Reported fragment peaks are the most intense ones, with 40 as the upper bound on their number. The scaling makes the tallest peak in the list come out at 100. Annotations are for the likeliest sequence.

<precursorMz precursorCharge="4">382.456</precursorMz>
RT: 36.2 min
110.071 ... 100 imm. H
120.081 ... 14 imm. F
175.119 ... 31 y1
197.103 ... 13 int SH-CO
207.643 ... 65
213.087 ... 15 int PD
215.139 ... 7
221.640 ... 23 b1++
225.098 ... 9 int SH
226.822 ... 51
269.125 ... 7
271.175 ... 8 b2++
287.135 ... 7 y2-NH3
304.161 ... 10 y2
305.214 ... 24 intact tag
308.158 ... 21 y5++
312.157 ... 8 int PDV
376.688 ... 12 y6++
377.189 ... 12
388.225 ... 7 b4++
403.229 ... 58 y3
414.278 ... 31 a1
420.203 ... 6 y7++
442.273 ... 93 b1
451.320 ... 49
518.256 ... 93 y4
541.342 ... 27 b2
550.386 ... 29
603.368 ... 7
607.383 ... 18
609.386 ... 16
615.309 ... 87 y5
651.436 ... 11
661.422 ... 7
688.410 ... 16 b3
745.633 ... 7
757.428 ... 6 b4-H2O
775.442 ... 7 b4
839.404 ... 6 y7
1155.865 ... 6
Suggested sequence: (+304.21)-HVFSHPDVER - firm
Mods: a TMTpro tag on the N-terminus; Share of listed intensity explained: 71%; Measured neutral mass: 1525.795 Da; Order not fixed by the main ion series: none

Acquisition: Cleaved with trypsin. Measured on Orbitrap Fusion Lumos.